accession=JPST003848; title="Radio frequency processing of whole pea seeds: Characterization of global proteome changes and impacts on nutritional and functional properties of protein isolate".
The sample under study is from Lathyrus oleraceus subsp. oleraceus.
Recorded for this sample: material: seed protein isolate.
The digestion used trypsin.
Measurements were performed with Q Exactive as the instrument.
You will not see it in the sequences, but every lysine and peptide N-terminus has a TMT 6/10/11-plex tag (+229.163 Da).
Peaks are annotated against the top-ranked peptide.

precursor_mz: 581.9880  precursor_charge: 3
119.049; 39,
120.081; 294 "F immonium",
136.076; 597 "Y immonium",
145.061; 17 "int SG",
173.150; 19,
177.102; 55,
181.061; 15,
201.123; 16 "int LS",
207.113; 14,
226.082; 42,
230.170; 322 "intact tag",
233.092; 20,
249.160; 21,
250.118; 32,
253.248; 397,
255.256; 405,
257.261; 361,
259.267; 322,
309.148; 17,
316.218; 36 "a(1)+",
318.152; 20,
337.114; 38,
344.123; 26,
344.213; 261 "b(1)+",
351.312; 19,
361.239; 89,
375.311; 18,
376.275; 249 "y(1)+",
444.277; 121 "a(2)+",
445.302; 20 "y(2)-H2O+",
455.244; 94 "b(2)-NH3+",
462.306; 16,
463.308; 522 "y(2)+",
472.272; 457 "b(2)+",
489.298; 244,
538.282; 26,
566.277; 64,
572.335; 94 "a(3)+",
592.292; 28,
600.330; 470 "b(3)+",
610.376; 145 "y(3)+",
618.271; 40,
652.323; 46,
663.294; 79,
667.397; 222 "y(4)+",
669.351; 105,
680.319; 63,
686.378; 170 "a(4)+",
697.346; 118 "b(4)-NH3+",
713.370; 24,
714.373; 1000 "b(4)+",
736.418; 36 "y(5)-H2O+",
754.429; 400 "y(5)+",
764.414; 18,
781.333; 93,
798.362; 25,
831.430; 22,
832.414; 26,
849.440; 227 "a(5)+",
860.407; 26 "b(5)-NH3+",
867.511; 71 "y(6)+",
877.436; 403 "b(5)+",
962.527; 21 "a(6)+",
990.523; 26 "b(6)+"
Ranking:
1) NQQNYLSGFSK (prob. 99%)
Modifications: only the fixed ones
Chemical formula: C72[13C]8H124N18[15N]2O23
Theoretical neutral mass: 1742.9357 Da
Share of listed intensity explained: 69%
Bond coverage: 10 of 10
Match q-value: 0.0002
Observed mass: 1742.942 Da